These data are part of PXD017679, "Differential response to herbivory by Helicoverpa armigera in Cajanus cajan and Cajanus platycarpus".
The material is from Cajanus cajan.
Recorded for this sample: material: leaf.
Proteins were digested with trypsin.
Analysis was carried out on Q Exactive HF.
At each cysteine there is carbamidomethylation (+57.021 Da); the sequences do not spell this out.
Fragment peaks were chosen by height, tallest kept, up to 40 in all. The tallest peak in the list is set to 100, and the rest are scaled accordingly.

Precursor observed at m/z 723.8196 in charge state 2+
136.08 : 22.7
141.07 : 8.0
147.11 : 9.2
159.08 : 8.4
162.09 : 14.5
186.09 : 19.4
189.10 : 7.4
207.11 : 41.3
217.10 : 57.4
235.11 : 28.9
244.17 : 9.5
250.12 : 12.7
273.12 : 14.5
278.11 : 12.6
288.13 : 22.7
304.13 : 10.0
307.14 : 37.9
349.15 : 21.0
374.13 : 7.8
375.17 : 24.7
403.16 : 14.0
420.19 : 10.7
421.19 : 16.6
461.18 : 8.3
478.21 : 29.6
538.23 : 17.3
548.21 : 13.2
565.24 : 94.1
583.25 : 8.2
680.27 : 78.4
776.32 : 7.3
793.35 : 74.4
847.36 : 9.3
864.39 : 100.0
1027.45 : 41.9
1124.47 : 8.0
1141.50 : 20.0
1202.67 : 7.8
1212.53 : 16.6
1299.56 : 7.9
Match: FSANYALDSGNCK 0.99
Modified residues: only the fixed ones
Calculated monoisotopic mass: 1445.6245 Da
Precursor error: +0.1 ppm
Share of listed intensity explained: 91%
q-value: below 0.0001
Source protein: Outer envelope pore protein 24, chloroplastic (KK1_004884, A0A151TZ14)
Species: Cajanus cajan
Precursor neutral mass: 1445.625 Da
Fragment assignments: {"864.39": "y8", "565.24": "y5", "680.27": "y6", "793.35": "y7", "217.10": "b2-H2O", "1027.45": "y9", "207.11": "a2", "307.14": "y2", "478.21": "y4", "235.11": "b2", "288.13": "b3-H2O", "136.08": "imm. Y", "349.15": "internal ANY", "1141.50": "y10", "186.09": "internal AN", "421.19": "y3", "1212.53": "y11", "273.12": "internal SAN", "403.16": "b4-NH3", "548.21": "y5-NH3", "250.12": "internal NY-CO", "278.11": "internal NY", "420.19": "b4", "847.36": "y8-NH3", "147.11": "y1", "159.08": "internal SA", "461.18": "y4-NH3", "583.25": "b5", "141.07": "internal SA-H2O", "1124.47": "y10-NH3", "1299.56": "y12", "374.13": "internal DSGN", "776.32": "y7-NH3"}